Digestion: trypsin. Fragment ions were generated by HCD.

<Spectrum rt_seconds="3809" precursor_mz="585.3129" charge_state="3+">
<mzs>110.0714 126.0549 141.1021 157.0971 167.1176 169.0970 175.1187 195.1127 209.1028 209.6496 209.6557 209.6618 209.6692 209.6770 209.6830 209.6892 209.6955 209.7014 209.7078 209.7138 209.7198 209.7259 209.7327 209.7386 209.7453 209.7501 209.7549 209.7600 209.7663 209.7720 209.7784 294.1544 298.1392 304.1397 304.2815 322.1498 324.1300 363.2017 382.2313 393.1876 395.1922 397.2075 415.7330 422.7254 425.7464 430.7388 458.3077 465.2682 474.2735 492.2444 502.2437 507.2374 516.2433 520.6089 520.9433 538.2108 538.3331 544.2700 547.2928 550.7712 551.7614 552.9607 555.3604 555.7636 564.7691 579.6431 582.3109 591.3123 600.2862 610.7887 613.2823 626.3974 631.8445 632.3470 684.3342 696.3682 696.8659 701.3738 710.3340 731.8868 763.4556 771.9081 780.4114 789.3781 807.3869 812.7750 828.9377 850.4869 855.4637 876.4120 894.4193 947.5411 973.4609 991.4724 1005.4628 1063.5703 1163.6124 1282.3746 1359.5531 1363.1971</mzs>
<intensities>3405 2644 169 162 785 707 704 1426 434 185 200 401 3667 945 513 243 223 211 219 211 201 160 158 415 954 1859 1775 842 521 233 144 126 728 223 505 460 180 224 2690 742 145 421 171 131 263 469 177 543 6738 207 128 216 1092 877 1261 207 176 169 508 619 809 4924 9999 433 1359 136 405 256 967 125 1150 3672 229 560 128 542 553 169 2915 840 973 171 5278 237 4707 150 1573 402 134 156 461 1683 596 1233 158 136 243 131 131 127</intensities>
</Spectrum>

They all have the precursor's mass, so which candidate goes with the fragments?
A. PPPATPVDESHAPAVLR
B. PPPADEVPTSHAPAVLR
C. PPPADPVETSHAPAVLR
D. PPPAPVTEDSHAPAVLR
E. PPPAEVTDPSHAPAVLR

Choose E, PPPAEVTDPSHAPAVLR.

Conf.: confident
Peak identities:
110.0714: Imm-H
141.1021: int. PA-CO
167.1176: a2
169.0970: int. PA
175.1187: y1
195.1127: b2
209.1028: int. HA
298.1392: int. PAE
304.1397: int. PSH-H2O
322.1498: int. PSH
363.2017: b4
382.2313: y7^2
393.1876: int. PSHA
395.1922: int. PPAE
397.2075: int. PAEV
425.7464: y8^2
458.3077: y4
465.2682: y9-H2O^2
474.2735: y9^2
492.2444: b5
520.6089: y15^3
520.9433: y15^3 13C
538.3331: y5-NH3
552.9607: y16^3
555.3604: y5
555.7636: b11-H2O^2
564.7691: b11^2
582.3109: y11^2
591.3123: b6
600.2862: b12^2
613.2823: int. PAEVTD
626.3974: y6
631.8445: y12^2
684.3342: b14^2
696.3682: y13^2
696.8659: y13^2 13C
731.8868: y14^2
763.4556: y7
780.4114: y15^2
789.3781: b8-H2O
807.3869: b8
828.9377: y16^2
850.4869: y8
947.5411: y9
973.4609: b10-H2O
991.4724: b10
1163.6124: y11